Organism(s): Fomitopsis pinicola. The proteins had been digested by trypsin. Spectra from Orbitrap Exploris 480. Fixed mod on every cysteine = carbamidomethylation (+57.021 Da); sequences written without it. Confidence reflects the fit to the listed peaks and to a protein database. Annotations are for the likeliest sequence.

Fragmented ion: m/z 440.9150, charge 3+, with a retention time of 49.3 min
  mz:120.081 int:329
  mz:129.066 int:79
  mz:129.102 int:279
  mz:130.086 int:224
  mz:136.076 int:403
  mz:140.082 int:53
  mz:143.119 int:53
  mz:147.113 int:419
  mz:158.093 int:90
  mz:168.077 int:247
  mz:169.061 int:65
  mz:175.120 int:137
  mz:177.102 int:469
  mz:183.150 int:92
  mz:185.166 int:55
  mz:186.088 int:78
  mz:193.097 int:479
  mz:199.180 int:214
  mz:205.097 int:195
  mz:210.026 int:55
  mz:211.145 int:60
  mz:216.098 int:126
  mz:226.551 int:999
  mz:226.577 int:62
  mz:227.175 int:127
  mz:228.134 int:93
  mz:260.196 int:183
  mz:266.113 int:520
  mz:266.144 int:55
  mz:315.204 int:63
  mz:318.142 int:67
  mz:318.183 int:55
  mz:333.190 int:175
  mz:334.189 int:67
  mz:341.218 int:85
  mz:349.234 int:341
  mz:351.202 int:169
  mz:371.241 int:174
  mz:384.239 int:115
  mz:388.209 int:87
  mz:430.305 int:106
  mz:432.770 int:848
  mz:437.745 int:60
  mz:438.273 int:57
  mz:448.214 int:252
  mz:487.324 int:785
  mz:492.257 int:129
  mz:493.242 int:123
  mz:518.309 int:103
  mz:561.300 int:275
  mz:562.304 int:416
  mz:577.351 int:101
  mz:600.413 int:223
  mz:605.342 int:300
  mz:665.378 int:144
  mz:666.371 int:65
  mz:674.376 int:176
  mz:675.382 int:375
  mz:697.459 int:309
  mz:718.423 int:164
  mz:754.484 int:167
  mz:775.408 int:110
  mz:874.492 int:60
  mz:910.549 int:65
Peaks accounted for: 120.081 is Imm-F; 129.102 is y1-H2O; 130.086 is y1-NH3; 136.076 is Imm-Y; 147.113 is y1; 193.097 is a2; 388.209 is y7^2+; 437.745 is y8^2+; 775.408 is y7; 874.492 is y8
Proposed peptides:
1. GYLLVAHTAFTK - 85%
2. another sequence or form - 15%
Elemental formula: C63H97N15O16
Mass error: -0.5 ppm
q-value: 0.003
Neutral mass: 1319.723 Da
Order taken from the database: G1-L4, A6-T11
Looks chimeric with: GFLLDSAR (2+, m/z 439.74): 175.120 is y1; 205.097 is b2; 318.183 is b3; 333.190 is y3; 448.214 is y4; 561.300 is y5